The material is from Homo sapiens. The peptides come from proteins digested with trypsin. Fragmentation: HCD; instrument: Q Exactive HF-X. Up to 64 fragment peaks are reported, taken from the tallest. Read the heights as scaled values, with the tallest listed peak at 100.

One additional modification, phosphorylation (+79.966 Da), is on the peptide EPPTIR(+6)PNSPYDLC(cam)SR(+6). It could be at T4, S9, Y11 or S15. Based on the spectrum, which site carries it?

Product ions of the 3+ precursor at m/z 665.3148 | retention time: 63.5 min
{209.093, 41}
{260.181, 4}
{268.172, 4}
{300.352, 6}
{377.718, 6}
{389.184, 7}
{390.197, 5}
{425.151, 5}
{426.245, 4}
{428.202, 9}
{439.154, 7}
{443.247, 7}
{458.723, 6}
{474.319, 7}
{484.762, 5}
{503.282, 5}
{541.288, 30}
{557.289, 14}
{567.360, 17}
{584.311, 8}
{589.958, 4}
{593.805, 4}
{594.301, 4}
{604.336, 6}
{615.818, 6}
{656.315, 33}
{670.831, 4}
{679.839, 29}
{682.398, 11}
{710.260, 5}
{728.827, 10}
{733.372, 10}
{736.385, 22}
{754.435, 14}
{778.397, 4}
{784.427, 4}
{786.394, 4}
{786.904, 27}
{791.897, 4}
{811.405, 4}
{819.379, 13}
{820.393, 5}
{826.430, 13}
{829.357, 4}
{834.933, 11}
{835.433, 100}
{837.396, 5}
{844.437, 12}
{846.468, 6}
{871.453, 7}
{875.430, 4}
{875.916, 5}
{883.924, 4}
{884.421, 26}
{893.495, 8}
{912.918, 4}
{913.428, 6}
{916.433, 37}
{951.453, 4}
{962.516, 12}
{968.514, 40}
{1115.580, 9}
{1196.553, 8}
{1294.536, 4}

EPPTIR(+6)PNS(ph)PYDLC(cam)SR(+6), with S9 as the site. What is seen for y7++ at 458.723, y6 at 819.379 and y7 at 916.433 fits S9 and does not fit Y11. Agreement with y11++ at 728.827 and y10 at 1294.536 is found for S9 but not for T4. Agreement with y4 at 541.288, y5 at 656.315 and y7 at 916.433 is found for S9 but not for S15.

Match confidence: confident
Assignments: 835.433 [y14-H3PO4++], 209.093 [b2-H2O], 916.433 [y7], 656.315 [y5], 541.288 [y4], 679.839 [y11-H3PO4++], 786.904 [y13-H3PO4++], 884.421 [y14++], 736.385 [y12-H3PO4++], 819.379 [y6], 682.398 [b6-H2O], 728.827 [y11++], 428.202 [y3], 1196.553 [y10-H3PO4], 893.495 [b8-H2O], 458.723 [y7++], 875.916 [y14-NH3++], 268.172 [y2], 1294.536 [y10], 260.181 [internal-R(+6)P]